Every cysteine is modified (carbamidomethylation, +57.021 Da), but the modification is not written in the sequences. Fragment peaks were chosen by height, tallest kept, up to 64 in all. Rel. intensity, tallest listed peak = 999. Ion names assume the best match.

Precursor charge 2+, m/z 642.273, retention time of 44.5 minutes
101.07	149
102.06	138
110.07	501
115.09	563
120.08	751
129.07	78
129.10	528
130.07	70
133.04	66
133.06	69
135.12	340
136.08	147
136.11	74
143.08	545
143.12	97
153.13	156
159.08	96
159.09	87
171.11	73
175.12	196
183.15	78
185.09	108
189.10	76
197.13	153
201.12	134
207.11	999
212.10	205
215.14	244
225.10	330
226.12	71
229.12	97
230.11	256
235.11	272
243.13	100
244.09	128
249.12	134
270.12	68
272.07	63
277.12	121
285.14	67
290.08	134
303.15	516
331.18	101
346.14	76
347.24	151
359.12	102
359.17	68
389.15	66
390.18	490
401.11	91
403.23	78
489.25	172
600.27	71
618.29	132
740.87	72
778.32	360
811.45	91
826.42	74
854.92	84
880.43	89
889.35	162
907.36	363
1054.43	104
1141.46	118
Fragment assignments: internal SF-CO = 207.11, imm F = 120.08, a2 = 115.09, b2 = 143.08, y2 = 303.15, imm H = 110.07, y3 = 390.18, y7 = 907.36, y6 = 778.32, internal SH = 225.10, internal SF = 235.11, b3 = 230.11, b3-H2O = 212.10, y4 = 489.25, y7-H2O = 889.35, imm E = 102.06, internal FE-CO = 249.12, internal EV-CO = 201.12, internal EC = 290.08, y5 = 618.29, internal FE = 277.12, y9 = 1141.46, y8 = 1054.43, internal EV = 229.12, internal AS = 159.08, y5-H2O = 600.27, b4-H2O = 359.17, y2-H2O = 285.14, internal CEV = 389.15, imm C(cam) = 133.04, internal EC-H2O = 272.07
Likeliest peptide: AASFECEVSHF [99%]
Chemical formula: C56H78N14O19S
Share of listed intensity explained: 66%
Bonds covered: 8 of 10
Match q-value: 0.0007
Taxon: Mus musculus
Order not shown by the fragments: H10-F11

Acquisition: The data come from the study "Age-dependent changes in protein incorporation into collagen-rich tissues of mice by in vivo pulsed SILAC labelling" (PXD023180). Derived from Mus musculus. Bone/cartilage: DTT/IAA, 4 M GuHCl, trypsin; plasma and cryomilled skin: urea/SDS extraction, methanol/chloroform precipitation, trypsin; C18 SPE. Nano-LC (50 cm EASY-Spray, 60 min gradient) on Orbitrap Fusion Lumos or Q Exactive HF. Sample details: treatment: pulsed SILAC heavy lysine diet. Proteins were proteolysed with trypsin. Fragmentation was carried out by HCD.